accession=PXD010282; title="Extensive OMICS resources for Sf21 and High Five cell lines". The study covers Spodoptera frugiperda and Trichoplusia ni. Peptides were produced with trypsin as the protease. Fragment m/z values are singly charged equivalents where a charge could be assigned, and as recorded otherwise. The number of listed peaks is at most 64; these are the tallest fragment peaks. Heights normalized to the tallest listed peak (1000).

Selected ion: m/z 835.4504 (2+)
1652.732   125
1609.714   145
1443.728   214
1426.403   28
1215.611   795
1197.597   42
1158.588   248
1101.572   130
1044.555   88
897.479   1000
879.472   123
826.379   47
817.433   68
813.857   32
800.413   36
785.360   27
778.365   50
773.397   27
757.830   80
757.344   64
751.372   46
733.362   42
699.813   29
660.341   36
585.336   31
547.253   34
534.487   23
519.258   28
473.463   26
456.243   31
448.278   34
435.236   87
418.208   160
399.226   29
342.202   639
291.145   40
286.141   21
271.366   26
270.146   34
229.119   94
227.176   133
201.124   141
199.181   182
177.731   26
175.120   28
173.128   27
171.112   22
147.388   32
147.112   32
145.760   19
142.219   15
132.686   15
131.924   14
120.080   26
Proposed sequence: LLDIGGGFPGGTHTSIK, probability 99%
Mods: none
Precursor error: +1.6 ppm
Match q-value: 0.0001
From protein: ornithine decarboxylase (LOC113494295, A0A7E5VJA7)
Taxon: Trichoplusia ni
Measured neutral mass: 1668.886 Da
Order not shown by the fragments: G10-T12, T14-I16
Matched peaks: imm F at 120.080 | y1 at 147.112 | int(IG) at 171.112 | int(SI-CO) at 173.128 | a2 at 199.181 | int(SI) at 201.124 | b2 at 227.176 | int(LD) at 229.119 | int(DIG) at 286.141 | b3 at 342.202 | int(LDIG) at 399.226 | y4 at 448.278 | y5 at 585.336 | y8 at 800.413 | y9-H2O at 879.472 | y9 at 897.479 | y10 at 1044.555 | y11 at 1101.572 | y12 at 1158.588 | y13-H2O at 1197.597 | y13 at 1215.611 | y15 at 1443.728